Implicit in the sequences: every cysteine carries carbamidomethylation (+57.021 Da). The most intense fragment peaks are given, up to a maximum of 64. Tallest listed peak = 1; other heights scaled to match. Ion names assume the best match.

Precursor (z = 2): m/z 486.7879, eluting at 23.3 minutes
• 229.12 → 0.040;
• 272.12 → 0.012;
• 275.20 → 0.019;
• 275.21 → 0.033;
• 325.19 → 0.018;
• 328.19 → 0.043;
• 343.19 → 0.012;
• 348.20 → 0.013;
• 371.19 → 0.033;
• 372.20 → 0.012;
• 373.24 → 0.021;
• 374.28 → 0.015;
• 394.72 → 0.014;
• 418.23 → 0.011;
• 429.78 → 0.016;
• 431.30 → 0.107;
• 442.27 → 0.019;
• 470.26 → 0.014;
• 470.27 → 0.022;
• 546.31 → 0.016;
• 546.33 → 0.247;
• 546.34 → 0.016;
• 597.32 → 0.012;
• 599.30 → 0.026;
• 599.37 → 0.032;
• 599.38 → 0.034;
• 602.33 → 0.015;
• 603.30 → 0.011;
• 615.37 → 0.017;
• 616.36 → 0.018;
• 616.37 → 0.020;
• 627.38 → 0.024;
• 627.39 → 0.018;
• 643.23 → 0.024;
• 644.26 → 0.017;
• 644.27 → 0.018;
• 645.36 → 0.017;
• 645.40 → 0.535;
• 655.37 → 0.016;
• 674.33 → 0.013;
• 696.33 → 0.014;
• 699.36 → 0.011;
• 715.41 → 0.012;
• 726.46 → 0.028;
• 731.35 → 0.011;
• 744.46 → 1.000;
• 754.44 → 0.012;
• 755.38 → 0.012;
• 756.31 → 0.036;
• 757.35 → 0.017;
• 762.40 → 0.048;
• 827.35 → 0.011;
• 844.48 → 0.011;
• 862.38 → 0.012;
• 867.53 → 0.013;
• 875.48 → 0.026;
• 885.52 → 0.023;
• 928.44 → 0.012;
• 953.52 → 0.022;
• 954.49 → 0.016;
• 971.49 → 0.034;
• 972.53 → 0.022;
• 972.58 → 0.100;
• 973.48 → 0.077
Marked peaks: 275.21 is y2 +KK | 374.28 is y3 +V | 431.30 is y4 +G | 546.33 is y5 +D | 645.40 is y6 +V | 744.46 is y7 +V | 229.12 is b2 +DI | 328.19 is b3 +V | 599.30 is b6 +VDG | 627.38 is y6-H2O | 726.46 is y7-H2O | 972.58 is prec
Call: DIVVDGVKK (confident, 99%)
Chemical formula: C43H77N11O14; Theoretical neutral mass: 971.5651 Da; Explained intensity: 69%; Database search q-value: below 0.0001; Source protein: Outer membrane protein assembly factor BamA (bamA, A0A3M7TE86)

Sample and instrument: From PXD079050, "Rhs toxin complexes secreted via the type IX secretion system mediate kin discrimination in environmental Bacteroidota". The sample is from Chryseobacterium nematophagum. Conditions of this sample: material: culture supernatant (secreted proteins); time: overnight culture; extract: TCA precipitation. Protease: trypsin. Spectra from timsTOF HT.